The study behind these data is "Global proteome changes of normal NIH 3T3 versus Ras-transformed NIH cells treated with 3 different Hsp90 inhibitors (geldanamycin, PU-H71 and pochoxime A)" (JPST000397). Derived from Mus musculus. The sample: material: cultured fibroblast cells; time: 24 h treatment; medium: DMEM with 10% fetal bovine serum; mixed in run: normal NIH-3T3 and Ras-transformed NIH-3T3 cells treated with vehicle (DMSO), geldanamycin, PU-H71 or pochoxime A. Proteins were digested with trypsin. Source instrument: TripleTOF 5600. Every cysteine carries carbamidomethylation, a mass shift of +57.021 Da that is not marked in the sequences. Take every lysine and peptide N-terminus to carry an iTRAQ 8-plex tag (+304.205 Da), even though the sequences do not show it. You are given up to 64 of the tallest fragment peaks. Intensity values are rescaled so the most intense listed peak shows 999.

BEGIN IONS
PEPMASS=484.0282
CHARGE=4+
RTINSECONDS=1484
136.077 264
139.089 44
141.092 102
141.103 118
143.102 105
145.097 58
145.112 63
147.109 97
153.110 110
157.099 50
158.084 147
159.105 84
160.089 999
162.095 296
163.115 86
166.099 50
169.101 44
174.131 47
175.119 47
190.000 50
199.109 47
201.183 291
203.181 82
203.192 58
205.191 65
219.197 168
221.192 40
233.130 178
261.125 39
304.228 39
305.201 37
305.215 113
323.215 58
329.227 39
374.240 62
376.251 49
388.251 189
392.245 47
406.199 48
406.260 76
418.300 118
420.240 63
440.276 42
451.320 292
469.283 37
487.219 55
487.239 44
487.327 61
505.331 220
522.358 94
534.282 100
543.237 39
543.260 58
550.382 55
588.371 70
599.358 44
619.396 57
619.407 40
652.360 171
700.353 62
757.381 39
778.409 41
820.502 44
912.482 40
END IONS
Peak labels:
451.320  y1
522.358  y2
619.407  y3
406.260  b1
505.331  b2
652.360  b3
912.482  b5
487.327  b2-H2O
588.371  b3-CH4SO
136.077  Y immonium
305.215  tag ion
Best hit: TVM(ox)PYISTTPAK (very high)
Elemental formula: C73[13C]14H145N19[15N]2O25S | Cleavages seen: 7 of 11 | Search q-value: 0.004 | Order not fixed by the main ion series: P4-Y5, I6-T9